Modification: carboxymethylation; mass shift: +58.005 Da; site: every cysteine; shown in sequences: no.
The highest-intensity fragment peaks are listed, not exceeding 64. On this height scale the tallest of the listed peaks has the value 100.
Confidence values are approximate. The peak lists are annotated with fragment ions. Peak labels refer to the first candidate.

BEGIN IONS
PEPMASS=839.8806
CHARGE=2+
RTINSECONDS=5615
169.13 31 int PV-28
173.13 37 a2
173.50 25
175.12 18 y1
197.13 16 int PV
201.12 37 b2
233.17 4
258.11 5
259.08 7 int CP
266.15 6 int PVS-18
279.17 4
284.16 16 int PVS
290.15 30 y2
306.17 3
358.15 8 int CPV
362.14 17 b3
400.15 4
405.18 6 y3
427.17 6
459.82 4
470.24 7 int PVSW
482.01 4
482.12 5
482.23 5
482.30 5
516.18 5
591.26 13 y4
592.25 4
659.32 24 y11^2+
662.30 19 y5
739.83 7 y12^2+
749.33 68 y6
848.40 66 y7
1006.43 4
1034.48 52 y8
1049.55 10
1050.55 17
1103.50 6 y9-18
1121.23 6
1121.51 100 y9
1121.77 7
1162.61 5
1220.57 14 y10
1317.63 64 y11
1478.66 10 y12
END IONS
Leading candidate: SLCPVSWVSAWDDR - 0.99
PTMs: only the fixed ones; Formula: C74H107N19O24S; Calculated mass: 1677.7457 Da; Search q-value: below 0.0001; Protein match: Cytochrome c oxidase subunit 6B1 (Cox6b1, P56391); Location: 63-76; Protein's organism: Mus musculus; Precursor neutral mass: 1677.747 Da; Order taken from the database: S1-L2

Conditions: The biological material was derived from Mus musculus. Sample details: material: CD4+ T cells. The protein sample was treated with trypsin for digestion. Measured on Orbitrap Fusion.